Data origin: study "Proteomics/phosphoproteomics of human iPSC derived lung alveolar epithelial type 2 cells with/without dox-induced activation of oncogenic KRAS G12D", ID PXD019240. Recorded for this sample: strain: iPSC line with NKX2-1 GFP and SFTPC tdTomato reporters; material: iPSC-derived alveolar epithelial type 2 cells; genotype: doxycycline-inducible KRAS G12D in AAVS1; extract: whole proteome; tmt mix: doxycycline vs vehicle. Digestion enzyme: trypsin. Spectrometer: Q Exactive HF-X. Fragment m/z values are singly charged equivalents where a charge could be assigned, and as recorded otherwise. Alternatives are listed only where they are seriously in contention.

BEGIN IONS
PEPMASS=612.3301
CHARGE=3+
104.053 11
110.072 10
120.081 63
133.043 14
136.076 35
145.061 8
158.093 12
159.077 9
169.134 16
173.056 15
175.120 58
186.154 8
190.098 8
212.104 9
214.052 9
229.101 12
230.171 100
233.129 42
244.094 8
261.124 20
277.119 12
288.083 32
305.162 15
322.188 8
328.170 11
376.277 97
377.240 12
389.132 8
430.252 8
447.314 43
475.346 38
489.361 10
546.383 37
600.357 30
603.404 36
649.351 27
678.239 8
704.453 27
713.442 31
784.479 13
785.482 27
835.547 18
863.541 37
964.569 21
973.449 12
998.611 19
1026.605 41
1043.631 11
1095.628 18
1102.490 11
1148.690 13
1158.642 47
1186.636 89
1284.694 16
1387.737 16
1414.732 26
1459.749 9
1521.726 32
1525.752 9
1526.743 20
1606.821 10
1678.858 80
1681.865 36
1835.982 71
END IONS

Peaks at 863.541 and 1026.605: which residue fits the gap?
Here the gap is 163.064, a match for tyrosine (Y) with its residue mass of 163.063.

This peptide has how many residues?
Number of residues: 10.

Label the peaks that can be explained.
{"cleaved tag": 230.171, "b5": 1186.636, "imm. F": 120.081, "y1": 175.120, "a5": 1158.642, "b4": 1026.605, "b3": 863.541, "imm. Y": 136.076, "y5": 649.351, "b7": 1414.732, "a4": 998.611, "a3": 835.547, "y2-NH3": 305.162, "imm. C(cam)": 133.043, "y1-NH3": 158.093, "b1": 377.240, "imm. M": 104.053, "internal PMV": 328.170, "y2": 322.188, "internal C[Carbamidomethyl]PM": 389.132}

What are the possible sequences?
[TMT6plex]-FK[TMT6plex]EYC[Carbamidomethyl]PMVFR, probability 99%

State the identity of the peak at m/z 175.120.
The ion y1 gives the peak at m/z 175.120; it corresponds to the last residue (R), charge 1+.

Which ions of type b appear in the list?
b1, b3, b4, b5 and b7.